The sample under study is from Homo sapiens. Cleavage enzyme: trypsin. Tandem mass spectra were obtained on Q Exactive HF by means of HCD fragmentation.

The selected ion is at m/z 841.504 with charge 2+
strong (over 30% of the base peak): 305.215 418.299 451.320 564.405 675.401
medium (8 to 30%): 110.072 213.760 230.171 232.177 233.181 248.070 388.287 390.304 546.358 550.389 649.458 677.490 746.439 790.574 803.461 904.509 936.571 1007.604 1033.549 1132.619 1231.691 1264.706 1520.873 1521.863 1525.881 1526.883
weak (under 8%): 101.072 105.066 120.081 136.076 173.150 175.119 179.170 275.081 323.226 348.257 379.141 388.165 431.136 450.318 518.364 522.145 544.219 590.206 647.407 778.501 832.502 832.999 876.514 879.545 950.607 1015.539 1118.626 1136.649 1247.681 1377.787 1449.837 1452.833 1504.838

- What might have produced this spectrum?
  [TMTpro]-IQEAGTEVVK[TMTpro], probability 0.99

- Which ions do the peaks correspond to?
  101.07  imm. Q
305.22  tag ion
390.30  a(1)
418.30  b(1)
451.32  y(1)
518.36  a(2)
546.36  b(2)
550.39  y(2)
647.41  a(3)
649.46  y(3)
675.40  b(3)
746.44  b(4)
778.50  y(4)
803.46  b(5)
832.50  p-18^2+
833.00  p-18^2+ iso1
876.51  a(6)
879.55  y(5)
904.51  b(6)
936.57  y(6)
1007.60  y(7)
1015.54  b(7)-18
1033.55  b(7)
1132.62  b(8)
1136.65  y(8)
1231.69  b(9)
1247.68  y(9)-17
1264.71  y(9)

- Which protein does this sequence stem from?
  Malate dehydrogenase, mitochondrial (MDH2, P40926), residues 230 to 239.

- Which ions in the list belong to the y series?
  y1, y2, y3, y4, y5, y6, y7, y8 and y9.

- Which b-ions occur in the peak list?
  b1, b2, b3, b4, b5, b6, b7, b8 and b9.